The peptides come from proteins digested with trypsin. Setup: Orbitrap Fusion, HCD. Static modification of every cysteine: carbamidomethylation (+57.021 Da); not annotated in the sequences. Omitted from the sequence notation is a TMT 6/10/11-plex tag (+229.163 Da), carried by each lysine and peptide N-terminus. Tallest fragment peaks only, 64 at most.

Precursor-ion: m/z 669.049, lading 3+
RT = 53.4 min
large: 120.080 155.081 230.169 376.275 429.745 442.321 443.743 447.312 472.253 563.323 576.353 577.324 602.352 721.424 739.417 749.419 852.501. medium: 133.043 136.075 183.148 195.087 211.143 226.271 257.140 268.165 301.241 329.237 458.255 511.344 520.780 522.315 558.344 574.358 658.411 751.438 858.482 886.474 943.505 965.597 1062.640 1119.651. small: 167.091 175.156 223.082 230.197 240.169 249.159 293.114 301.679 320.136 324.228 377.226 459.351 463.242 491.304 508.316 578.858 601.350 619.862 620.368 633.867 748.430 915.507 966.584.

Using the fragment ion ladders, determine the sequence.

With a charge of 3+, the precursor at m/z 669.049 amounts to 2004.125 Da as a neutral molecule.

y series, reading in from the C-terminus, initial value water plus a proton (19.018):
y1 376.275: +357.257 = K(+229.16)
y2 447.312: +71.037 = A
y3 576.353: +129.041 = E
y4 739.417: +163.064 = Y
y5 852.501: +113.084 = L/I
y7 1062.640: +210.139 = perhaps L/I + P (order unknown)
y8 1119.651: +57.011 = G
From: last y ion; to: whole peptide (MH+); difference: 885.48 = an open gap

b ladder from the N-terminus, baseline proton = 1.007:
b1 329.237: +328.230 = V with the terminal +229.16
b2 442.321: +113.084 = L/I
b3 602.352: +160.031 = C(+57.02)
b4 749.419: +147.067 = F
b5 886.474: +137.055 = H
b6 943.505: +57.031 = G

So far the sequence reads VLCFHG{210.139}LYEAK, with masses in place of the unread parts. Each L may be isoleucine.

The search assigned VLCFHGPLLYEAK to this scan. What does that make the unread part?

- PL: calculated 210.137, observed 210.139
Whole peptide: calculated 2004.127 Da, measured 2004.125.

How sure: 0.99
Peak annotations:
- 602.352: b3+
- 739.417: y4+
- 749.419: b4+
- 472.253: b6++
- 447.312: y2+
- 576.353: y3+
- 230.169: intact tag
- 376.275: y1+
- 721.424: a4+
- 852.501: y5+
- 443.743: b5++
- 155.081: internal GP
- 120.080: imm F
- 442.321: b2+
- 577.324: b8++
- 183.148: internal PL-CO
- 329.237: b1+
- 211.143: internal PL
- 886.474: b5+
- 520.780: b7++
- 943.505: b6+
- 268.165: internal GPL
- 574.358: a3+
- 1119.651: y8+
- 1062.640: y7+
- 858.482: a5+
- 301.241: a1+
- 195.087: internal HG
- 136.075: imm Y
- 558.344: y3-H2O+
- 133.043: imm C(cam)
- 620.368: y9-H2O++ iso1
- 324.228: internal PLL
- 167.091: internal HG-CO
- 619.862: y9-H2O++
- 633.867: b9++
- 293.114: internal YE
- 915.507: a6+